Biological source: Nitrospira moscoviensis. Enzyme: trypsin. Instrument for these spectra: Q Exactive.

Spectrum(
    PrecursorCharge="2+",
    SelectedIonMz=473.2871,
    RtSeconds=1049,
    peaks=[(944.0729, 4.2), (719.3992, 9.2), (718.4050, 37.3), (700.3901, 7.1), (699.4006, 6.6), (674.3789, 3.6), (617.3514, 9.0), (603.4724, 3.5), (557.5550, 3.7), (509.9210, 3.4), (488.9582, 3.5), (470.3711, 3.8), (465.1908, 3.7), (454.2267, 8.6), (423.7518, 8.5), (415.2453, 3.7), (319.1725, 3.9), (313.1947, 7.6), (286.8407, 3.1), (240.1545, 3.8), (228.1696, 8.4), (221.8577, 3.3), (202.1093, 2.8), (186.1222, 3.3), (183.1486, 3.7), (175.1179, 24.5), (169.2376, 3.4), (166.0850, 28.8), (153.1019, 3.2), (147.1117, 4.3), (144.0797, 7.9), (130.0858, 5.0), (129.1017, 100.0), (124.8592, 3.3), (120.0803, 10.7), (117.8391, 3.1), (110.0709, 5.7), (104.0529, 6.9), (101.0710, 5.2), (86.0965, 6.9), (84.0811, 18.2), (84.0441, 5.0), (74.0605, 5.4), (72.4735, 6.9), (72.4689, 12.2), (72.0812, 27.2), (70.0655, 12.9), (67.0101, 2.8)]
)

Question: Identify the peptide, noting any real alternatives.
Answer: VKTSLLER
Confidence: 98%

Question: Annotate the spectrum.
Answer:
m/z 175.1179: y1
m/z 617.3514: y5
m/z 718.4050: y6
m/z 423.7518: y7^2+
m/z 228.1696: b2
m/z 700.3901: y6-18
m/z 415.2453: y7-17^2+
m/z 313.1947: b6-17^2+
m/z 72.0812: immonium V
m/z 74.0605: immonium T
m/z 84.0441: immonium E-18
m/z 84.0811: immonium K-17
m/z 86.0965: immonium L/I

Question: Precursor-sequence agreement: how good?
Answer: The mass error is -6.2 ppm, as the calculated m/z is 473.2900.

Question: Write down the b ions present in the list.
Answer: b2.

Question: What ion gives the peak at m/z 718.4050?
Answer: The signal at m/z 718.4050 is annotated y6: the last 6 residues (TSLLER), charge 1+.